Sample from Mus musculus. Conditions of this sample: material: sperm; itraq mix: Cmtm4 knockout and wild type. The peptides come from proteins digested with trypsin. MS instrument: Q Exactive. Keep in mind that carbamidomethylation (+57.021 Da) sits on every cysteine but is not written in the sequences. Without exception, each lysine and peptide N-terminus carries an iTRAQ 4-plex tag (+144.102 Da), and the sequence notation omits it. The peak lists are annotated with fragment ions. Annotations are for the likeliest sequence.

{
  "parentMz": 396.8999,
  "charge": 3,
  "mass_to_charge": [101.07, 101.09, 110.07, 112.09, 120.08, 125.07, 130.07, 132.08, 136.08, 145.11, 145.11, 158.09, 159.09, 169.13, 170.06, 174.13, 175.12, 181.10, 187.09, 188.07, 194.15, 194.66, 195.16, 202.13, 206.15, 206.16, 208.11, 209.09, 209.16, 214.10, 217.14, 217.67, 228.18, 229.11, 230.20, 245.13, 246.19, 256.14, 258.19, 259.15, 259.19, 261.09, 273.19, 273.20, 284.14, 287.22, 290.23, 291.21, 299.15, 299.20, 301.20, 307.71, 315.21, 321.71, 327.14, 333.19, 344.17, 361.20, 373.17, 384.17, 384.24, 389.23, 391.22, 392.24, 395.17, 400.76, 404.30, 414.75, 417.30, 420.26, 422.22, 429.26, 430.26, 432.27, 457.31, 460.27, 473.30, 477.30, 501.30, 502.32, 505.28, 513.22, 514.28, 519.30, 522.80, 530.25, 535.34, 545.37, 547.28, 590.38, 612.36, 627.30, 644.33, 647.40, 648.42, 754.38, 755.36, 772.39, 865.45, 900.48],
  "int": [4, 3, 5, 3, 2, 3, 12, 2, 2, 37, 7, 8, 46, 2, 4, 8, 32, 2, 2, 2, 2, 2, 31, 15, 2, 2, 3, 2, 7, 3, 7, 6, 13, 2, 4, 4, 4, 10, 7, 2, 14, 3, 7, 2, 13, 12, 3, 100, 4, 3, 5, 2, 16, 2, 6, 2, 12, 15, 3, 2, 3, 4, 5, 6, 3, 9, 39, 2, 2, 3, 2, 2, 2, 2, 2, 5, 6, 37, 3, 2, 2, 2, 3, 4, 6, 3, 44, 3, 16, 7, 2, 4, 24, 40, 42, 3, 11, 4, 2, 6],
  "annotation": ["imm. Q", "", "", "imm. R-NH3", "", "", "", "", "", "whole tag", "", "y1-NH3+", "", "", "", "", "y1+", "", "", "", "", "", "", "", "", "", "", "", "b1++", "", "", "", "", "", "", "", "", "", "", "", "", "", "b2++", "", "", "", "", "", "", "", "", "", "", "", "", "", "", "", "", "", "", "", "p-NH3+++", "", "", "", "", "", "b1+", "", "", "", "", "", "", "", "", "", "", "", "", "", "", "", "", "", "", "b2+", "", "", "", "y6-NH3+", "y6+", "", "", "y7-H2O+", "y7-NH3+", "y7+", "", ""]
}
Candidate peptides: {"KQVSGPER": "55%"}
Neutral mass: 1187.678 Da